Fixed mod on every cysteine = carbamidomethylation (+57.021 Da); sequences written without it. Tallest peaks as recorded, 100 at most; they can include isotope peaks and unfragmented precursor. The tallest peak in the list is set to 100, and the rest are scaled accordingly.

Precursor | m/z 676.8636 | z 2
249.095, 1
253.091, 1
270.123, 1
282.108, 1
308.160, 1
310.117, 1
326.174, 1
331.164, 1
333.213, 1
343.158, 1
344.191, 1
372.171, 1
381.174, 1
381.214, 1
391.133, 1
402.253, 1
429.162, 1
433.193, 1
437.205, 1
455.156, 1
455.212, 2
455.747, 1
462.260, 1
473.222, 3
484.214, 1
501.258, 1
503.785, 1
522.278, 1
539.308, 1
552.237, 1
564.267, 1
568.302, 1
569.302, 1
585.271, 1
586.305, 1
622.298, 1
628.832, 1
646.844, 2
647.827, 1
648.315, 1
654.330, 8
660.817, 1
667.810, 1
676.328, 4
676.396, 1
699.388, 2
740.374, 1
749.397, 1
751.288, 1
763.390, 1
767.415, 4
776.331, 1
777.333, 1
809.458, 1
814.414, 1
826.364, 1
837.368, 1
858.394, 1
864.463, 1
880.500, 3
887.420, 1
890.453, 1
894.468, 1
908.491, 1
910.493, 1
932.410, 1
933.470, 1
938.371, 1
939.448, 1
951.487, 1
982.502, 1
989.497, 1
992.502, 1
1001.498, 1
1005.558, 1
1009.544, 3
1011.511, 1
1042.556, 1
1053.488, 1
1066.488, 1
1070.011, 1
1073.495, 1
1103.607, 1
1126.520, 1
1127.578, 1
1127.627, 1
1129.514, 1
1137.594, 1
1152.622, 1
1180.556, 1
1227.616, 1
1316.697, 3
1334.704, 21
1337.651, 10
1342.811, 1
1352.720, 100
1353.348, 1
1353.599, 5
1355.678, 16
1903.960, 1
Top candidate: EK(hib)EILDHLNR
Reliability: favoured, 80%
Observed mass: 1351.713 Da
Fragment ions: 326.174 b2-H2O, 455.212 b3-H2O, 473.222 b3, 522.278 y4-NH3, 539.308 y4, 568.302 b4-H2O, 586.305 b4, 654.330 y5, 699.388 b5, 749.397 y6-H2O, 767.415 y6, 814.414 b6, 880.500 y7, 933.470 b7-H2O, 951.487 b7, 992.502 y8-NH3, 1009.544 y8, 1352.720 p

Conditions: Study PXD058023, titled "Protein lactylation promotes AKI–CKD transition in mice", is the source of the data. Organism of origin: Mus musculus. The sample: material: kidney. Enzyme: trypsin. The instrument was timsTOF Pro. Peaks come from MaxQuant's processed lists, in which most multiply charged fragments are given as 1+.